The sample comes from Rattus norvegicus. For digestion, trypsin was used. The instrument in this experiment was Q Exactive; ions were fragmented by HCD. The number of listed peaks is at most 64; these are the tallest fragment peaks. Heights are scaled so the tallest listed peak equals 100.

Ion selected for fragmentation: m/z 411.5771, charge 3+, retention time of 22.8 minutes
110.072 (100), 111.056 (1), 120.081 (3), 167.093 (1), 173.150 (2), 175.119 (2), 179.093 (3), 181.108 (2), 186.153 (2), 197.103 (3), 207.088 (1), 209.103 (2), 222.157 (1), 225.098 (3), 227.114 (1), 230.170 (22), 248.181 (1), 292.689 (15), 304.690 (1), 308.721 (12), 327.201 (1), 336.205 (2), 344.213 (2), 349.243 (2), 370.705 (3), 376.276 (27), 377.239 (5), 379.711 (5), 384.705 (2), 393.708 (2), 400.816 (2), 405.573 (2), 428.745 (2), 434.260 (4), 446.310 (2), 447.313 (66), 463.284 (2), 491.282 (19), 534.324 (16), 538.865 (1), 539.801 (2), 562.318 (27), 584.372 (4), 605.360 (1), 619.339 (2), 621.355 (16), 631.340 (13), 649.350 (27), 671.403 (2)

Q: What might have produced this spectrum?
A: [+229.1629]-FGGASHAK[+229.1629]
Confidence: 99%

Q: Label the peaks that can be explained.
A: 110.07 (imm. H), 120.08 (imm. F), 181.11 (int HA-CO), 197.10 (int SH-CO), 207.09 (int SH-H2O), 209.10 (int HA), 225.10 (int SH), 230.17 (tag ion), 292.69 (y3 2+), 327.20 (y4-H2O 2+), 336.21 (y4 2+), 349.24 (a1), 376.28 (y1), 377.24 (b1), 384.71 (b6-H2O 2+), 393.71 (b6 2+), 405.57 (parent-H2O 3+), 428.75 (y7 2+), 434.26 (b2), 447.31 (y2), 463.28 (a3), 491.28 (b3), 534.32 (a4), 562.32 (b4), 584.37 (y3), 621.36 (a5), 631.34 (b5-H2O), 649.35 (b5), 671.40 (y4)

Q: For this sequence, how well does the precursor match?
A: A theoretical m/z of 411.5766 puts the error at +1.3 ppm.

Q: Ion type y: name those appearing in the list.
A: y1, y2, y3, y4 and y7.